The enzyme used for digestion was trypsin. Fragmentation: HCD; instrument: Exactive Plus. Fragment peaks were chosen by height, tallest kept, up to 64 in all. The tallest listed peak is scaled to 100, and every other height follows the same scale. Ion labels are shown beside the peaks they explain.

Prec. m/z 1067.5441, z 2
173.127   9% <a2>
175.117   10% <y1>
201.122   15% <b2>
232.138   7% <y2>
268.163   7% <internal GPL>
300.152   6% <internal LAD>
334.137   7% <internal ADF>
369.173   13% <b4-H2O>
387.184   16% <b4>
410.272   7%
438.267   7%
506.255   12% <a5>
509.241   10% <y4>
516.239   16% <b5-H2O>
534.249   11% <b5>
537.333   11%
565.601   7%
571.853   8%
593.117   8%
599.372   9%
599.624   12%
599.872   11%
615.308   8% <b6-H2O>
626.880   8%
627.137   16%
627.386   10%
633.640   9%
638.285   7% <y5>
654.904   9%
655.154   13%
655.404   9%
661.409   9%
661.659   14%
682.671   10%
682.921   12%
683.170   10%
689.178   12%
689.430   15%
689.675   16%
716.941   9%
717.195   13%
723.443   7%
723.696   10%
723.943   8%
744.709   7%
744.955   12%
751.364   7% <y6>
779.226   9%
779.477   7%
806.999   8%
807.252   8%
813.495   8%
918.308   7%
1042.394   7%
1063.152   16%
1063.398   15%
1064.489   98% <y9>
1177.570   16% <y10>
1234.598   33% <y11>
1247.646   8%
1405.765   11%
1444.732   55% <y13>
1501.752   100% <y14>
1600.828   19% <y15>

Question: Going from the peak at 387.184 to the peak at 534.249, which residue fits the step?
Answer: The gap equals 147.065 and corresponds to phenylalanine (F), which has a residue mass of 147.068.

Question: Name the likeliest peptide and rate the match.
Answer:
1) SLADFVGPLGLPSEIENYGR [0.99]

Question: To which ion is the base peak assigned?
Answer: The signal at m/z 1501.752 corresponds to y14, namely the last 14 residues (GPLGLPSEIENYGR), charge 1+.

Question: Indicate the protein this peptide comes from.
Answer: Sulfide dehydrogenase (Flavoprotein) subunit SudB (Moth_1518, Q2RIB2), residues 81 to 100 (shared; other genes: 2).